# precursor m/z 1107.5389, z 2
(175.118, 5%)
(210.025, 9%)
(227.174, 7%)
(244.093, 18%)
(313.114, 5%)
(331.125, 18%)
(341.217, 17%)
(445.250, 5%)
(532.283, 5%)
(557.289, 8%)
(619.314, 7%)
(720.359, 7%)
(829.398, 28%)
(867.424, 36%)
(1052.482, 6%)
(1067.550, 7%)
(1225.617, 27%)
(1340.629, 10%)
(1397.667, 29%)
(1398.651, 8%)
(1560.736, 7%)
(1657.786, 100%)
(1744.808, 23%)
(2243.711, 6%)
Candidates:
- LINESPYGN[Deamidated]GTSIFTSSGAAAR	0.99
Mods: deamidation on N9; Source protein: Methylmalonate-semialdehyde dehydrogenase [acylating] (mmsA, P28810); Protein positions: 402-423; Residues the ladder does not order: G10-T11, S12-I13, G18-A21
Explained peaks: y1 175.118, y5 445.250, y6 532.283, y7 619.314, y8 720.359, y9 867.424, y11 1067.550, y13 1225.617, y14 1340.629, y15 1397.667, y16 1560.736, y17 1657.786, y17 2+ 829.398, y18 1744.808, b2 227.174, b3 341.217, b5 557.289, NE internal 244.093, NES-H2O internal 313.114, NES internal 331.125

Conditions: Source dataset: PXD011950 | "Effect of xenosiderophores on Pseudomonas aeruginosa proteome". Derived from Pseudomonas aeruginosa PAO1. enzyme=trypsin. Recorded on Q Exactive.